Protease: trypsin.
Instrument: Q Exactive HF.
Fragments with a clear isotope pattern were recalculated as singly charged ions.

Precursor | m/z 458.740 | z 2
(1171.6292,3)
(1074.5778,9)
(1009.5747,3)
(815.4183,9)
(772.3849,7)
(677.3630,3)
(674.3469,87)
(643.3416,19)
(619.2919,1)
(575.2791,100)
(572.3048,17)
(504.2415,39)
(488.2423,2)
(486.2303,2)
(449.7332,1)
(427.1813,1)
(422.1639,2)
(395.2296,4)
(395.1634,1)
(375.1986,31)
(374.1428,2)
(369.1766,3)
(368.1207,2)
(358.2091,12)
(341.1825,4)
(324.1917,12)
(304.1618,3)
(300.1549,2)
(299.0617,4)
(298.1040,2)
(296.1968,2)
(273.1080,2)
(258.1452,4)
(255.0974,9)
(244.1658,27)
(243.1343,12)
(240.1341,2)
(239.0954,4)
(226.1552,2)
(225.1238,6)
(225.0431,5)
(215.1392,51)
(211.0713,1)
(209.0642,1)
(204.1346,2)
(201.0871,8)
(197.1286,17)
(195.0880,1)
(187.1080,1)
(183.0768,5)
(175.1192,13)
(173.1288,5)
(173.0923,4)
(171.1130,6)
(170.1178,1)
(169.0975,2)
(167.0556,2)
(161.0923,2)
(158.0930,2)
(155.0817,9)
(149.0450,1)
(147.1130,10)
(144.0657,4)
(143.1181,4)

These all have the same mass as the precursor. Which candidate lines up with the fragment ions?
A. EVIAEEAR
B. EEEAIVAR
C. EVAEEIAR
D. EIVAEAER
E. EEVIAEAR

Best fit: D

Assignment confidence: very high, 99%
What each peak is: 143.1181 [int. VA-CO], 158.0930 [y1-NH3], 171.1130 [int. VA], 173.0923 [int. AE-CO], 175.1192 [y1], 183.0768 [int. AE-H2O], 201.0871 [int. AE], 215.1392 [a2], 225.1238 [b2-H2O], 243.1343 [b2], 300.1549 [int. VAE], 304.1618 [y2], 324.1917 [b3-H2O], 375.1986 [y3], 395.2296 [b4-H2O], 449.7332 [prec-H2O^2+], 486.2303 [y4-H2O], 504.2415 [y4], 575.2791 [y5], 674.3469 [y6]